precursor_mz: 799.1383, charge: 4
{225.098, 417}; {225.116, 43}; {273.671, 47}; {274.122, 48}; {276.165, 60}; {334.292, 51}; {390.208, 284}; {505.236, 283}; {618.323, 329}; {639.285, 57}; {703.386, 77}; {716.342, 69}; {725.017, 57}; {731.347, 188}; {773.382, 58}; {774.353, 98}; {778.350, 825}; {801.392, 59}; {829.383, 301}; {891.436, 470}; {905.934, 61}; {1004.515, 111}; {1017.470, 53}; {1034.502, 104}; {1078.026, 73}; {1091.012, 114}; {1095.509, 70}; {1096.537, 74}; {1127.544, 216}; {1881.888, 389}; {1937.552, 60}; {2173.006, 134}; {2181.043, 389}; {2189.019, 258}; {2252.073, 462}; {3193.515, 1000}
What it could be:
- HSTIFENLANK[Carbamidomethyl]ADRDQYELLC[Carbamidomethyl]LDNTR | 55%
- HSTIFENLANKADRDQYE[Carbamidomethyl]LLC[Carbamidomethyl]LDNTR | 15%
- HSTIFENLANKAD[Carbamidomethyl]RDQYELLC[Carbamidomethyl]LDNTR | 10%
- HSTIFENLANKADRD[Carbamidomethyl]QYELLC[Carbamidomethyl]LDNTR | 10%
The doubt is over which residue is modified.
Source protein: Serotransferrin (TF, P02787); Location: 226-251
Peak assignments (best match):
b2 225.10
LC[Carbamidomethyl] internal 274.12
y2 276.17
y3 390.21
y4 505.24
y5 618.32
y6 778.35
a7 801.39
b7 829.38
y7 891.44
y14++ 905.93
y8 1004.52
y17++ 1091.01
b18++ 1095.51
b10 1127.54
y15 1881.89
b18-NH3 2173.01
y17 2181.04
y18 2252.07
prec 3193.52

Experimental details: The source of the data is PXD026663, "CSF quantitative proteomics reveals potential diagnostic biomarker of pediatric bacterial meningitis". Source organism: Homo sapiens. Sample conditions: material: cerebrospinal fluid. Proteolytic enzyme: trypsin. Run on Q Exactive. Charge deconvolution was applied to those fragments whose charge was readable.